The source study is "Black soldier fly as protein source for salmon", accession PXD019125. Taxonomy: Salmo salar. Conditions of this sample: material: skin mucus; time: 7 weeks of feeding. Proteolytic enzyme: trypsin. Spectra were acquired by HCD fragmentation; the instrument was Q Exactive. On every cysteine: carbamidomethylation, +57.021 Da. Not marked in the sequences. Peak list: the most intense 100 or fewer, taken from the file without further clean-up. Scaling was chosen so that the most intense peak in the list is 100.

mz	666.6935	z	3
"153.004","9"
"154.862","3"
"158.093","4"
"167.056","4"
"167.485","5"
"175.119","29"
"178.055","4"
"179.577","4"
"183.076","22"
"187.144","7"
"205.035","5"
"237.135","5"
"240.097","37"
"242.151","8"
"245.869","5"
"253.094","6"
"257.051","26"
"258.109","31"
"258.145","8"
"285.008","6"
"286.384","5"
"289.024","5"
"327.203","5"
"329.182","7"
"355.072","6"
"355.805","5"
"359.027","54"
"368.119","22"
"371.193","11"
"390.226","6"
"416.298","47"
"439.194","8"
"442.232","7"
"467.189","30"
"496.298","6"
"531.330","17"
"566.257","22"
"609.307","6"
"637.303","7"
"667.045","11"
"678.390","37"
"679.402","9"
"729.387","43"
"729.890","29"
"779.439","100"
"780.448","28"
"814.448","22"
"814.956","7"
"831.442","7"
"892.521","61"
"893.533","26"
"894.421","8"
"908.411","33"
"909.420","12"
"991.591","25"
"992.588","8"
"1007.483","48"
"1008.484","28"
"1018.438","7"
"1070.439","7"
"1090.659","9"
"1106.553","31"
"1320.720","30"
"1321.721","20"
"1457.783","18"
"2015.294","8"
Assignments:
* 175.119 = y1
* 416.298 = y3
* 531.330 = y4
* 678.390 = y5
* 779.439 = y6
* 390.226 = y6++
* 892.521 = y7
* 991.591 = y8
* 496.298 = y8++
* 1090.659 = y9
* 1320.720 = y11
* 1457.783 = y12
* 729.387 = y12++
* 814.448 = y14++
* 258.109 = b3
* 371.193 = b4
* 442.232 = b5
* 908.411 = b9
* 1007.483 = b10
* 1106.553 = b11
* 158.093 = y1-NH3
* 183.076 = b2-H2O
* 240.097 = b3-H2O
* 237.135 = VH internal
* 242.151 = GIA internal
* 253.094 = HD internal
* 258.145 = SGI internal
* 329.182 = SGIA internal
* 368.119 = HDD internal
* 467.189 = VHDD internal
* 729.890 = y12++ 13C
* 780.448 = y6 13C
* 814.956 = y14++ 13C
* 893.533 = y7 13C
* 909.420 = b9 13C
* 992.588 = y8 13C
* 1008.484 = b10 13C
* 1321.721 = y11 13C
Call: [Acetyl]-ASGIAVHDDVVLTFDKIR, 99%
Molecular formula: C89H144N24O28
Precursor error: +0.2 ppm
Matched intensity: 78%
Bonds covered: 13 of 17
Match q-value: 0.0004
Measured neutral mass: 1997.059 Da